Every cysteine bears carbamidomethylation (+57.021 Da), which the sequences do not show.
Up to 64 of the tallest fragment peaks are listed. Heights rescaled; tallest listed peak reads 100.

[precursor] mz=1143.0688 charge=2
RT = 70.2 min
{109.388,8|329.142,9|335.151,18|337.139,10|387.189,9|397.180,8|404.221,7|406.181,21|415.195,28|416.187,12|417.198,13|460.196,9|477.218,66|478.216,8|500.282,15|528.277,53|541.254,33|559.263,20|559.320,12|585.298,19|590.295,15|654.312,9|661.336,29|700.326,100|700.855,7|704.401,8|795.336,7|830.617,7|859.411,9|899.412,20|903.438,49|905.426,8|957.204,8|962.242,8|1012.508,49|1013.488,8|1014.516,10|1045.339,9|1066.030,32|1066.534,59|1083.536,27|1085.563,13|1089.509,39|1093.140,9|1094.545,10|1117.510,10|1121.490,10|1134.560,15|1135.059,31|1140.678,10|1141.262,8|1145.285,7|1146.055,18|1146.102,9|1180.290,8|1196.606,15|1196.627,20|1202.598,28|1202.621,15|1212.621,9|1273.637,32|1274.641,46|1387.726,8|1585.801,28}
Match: PGPYLGDQALALWNQALAACR
Reliability: confident, 99%
Competing matches: n/a
Mass error: -8.4 ppm
Share of listed intensity explained: 68%
Bonds covered: 16 of 20
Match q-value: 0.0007
Protein: Gastric inhibitory polypeptide receptor (GIPR, P48546)
Order not fixed by the main ion series: P3-Y4, Q8-A9, N14-Q15, C20-R21
Peak assignments: 335.151 is y2 | 406.181 is y3 | 477.218 is y4 | 590.295 is y5 | 661.336 is y6 | 903.438 is y8 | 1089.509 is y9 | 1202.621 is y10 | 1273.637 is y11 | 1585.801 is y14 | 1066.030 is y19^2 | 1094.545 is y20^2 | 415.195 is b4 | 528.277 is b5 | 585.298 is b6 | 700.326 is b7 | 899.412 is b9 | 1012.508 is b10 | 1083.536 is b11 | 1196.627 is b12 | 460.196 is y4-NH3 | 397.180 is b4-H2O | 1066.534 is b11-NH3 | 500.282 is a5 | 1134.560 is p-NH3^2 | 1135.059 is p-NH3^2+i | 1274.641 is y11+i

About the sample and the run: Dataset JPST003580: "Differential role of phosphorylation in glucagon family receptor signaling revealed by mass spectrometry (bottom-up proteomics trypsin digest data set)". Biological source: Homo sapiens. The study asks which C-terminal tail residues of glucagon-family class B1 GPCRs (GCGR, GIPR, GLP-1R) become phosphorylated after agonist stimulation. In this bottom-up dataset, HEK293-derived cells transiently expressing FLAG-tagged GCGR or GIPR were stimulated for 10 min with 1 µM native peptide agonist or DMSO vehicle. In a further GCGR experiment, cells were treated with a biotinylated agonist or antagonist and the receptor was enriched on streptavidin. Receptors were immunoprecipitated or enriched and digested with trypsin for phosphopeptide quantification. Recorded for this sample: strain: FreeStyle 293-F; material: cells; treatment: vehicle (DMSO); time: 10 min. Digestion: trypsin.